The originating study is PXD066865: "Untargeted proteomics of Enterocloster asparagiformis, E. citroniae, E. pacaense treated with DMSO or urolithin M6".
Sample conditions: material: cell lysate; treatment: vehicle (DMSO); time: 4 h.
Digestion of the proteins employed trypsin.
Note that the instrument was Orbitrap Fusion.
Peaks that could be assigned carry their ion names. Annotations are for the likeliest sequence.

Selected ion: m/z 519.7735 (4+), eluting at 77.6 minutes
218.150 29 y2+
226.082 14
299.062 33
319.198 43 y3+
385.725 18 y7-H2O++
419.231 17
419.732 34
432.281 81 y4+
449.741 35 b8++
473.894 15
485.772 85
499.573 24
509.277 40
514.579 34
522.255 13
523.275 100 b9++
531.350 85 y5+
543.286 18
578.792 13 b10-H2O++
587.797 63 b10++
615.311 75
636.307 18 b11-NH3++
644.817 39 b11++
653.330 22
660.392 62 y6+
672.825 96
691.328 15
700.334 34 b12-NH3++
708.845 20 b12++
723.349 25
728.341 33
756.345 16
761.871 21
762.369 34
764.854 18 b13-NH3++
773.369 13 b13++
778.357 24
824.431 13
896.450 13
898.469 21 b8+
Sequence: GNKRLEEAFENQEVLTAK (firm, 99%)
Molecular formula: C89H146N26O31
Monoisotopic mass: 2075.0647 Da
Cleavages seen: 9 of 17
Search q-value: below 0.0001
Order taken from the database: G1-A8, A17-K18